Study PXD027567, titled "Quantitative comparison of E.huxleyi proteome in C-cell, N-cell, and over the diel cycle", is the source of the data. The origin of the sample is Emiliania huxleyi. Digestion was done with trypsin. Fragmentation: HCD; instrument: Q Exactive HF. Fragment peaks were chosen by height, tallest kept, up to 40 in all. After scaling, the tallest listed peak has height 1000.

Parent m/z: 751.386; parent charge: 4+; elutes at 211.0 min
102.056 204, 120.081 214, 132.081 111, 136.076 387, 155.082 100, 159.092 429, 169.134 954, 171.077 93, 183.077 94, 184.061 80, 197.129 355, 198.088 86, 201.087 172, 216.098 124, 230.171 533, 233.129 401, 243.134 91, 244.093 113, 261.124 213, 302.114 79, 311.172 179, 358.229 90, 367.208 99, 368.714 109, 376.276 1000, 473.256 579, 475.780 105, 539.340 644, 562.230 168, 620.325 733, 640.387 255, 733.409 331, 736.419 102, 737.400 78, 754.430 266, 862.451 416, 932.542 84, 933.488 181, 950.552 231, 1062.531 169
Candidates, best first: {"(+229.16)-QDFLEAEPYWDQSTIPVNTYK(+229.16)": "99%"}
PTMs: a TMT 6/10/11-plex tag on the N-terminus and a TMT 6/10/11-plex tag on K21
Molecular formula: C133[13C]8H206N28[15N]2O42
Intensity explained: 95%
Bonds covered: 12 of 20
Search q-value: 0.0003
Identified fragments:
102.056 204 <immonium E>, 120.081 214 <immonium F>, 132.081 111 <none>, 136.076 387 <immonium Y>, 155.082 100 <none>, 159.092 429 <immonium W>, 169.134 954 <internal PV-CO>, 171.077 93 <none>, 183.077 94 <internal EA-H2O>, 184.061 80 <none>, 197.129 355 <internal PV>, 198.088 86 <internal QS-H2O>, 201.087 172 <internal EA>, 216.098 124 <internal QS>, 230.171 533 <cleaved tag>, 233.129 401 <internal PY-CO>, 243.134 91 <internal LE>, 244.093 113 <internal DQ>, 261.124 213 <internal PY>, 302.114 79 <internal WD>, 311.172 179 <internal PVN>, 358.229 90 <b1>, 367.208 99 <none>, 368.714 109 <y4-H2O^2+>, 376.276 1000 <y1>, 473.256 579 <b2>, 475.780 105 <y6^2+>, 539.340 644 <y2>, 562.230 168 <internal PYWD>, 620.325 733 <b3>, 640.387 255 <y3>, 733.409 331 <b4>, 736.419 102 <y4-H2O>, 737.400 78 <y4-NH3>, 754.430 266 <y4>, 862.451 416 <b5>, 932.542 84 <y6-H2O>, 933.488 181 <b6>, 950.552 231 <y6>, 1062.531 169 <b7>